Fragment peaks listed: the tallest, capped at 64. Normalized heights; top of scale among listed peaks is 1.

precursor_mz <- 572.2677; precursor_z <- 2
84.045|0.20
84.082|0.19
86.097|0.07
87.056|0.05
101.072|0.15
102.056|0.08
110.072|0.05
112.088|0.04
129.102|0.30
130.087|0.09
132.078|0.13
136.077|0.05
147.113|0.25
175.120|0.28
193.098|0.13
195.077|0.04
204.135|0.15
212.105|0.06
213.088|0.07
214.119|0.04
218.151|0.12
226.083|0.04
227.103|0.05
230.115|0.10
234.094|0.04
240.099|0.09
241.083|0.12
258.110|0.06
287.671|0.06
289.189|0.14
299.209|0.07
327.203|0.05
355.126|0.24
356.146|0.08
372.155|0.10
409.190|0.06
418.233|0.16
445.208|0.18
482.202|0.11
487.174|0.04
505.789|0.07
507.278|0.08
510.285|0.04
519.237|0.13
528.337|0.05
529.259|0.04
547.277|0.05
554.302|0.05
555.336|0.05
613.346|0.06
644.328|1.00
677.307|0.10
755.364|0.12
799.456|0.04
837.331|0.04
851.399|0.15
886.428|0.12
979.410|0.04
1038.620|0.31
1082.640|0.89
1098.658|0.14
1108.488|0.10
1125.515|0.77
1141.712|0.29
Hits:
  QENQPEEAAK, 99%
Theoretical neutral mass: 1142.5204 Da
Bonds covered: 8 of 9
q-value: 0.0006
Protein: Probable ATP-binding protein YheS (HWQ14_06975, A0A7H8UD10)
Location: 525-534
Measured neutral mass: 1142.521 Da
Labelled peaks: y_6 = 644.328, y_1-H2O = 129.102, y_1 = 147.113, b_3-NH3 = 355.126, imm E-H2O = 84.045, imm K-NH3 = 84.082, y_4 = 418.233, a_1 = 101.072, y_3 = 289.189, b_2-NH3 = 241.083, y_7-NH3 = 755.364, y_2 = 218.151, y_8 = 886.428, b_4-H2O = 482.202, b_3 = 372.155, a_2 = 230.115, y_1-NH3 = 130.087, b_2-H2O = 240.099, internal PEE = 356.146, imm E = 102.056, b_2 = 258.110, imm N = 87.056, y_5 = 547.277, b_7-H2O = 837.331, b_9-H2O = 979.410, y_5-H2O = 529.259

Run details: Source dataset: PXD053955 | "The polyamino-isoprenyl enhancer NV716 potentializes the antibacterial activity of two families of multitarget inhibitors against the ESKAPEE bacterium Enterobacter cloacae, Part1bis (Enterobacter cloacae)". Species sampled: Enterobacter cloacae. Protein cleavage by trypsin. What were the spectra measured on? Q Exactive Plus. Fragment peaks have been charge-reduced to 1+ wherever their charge could be determined.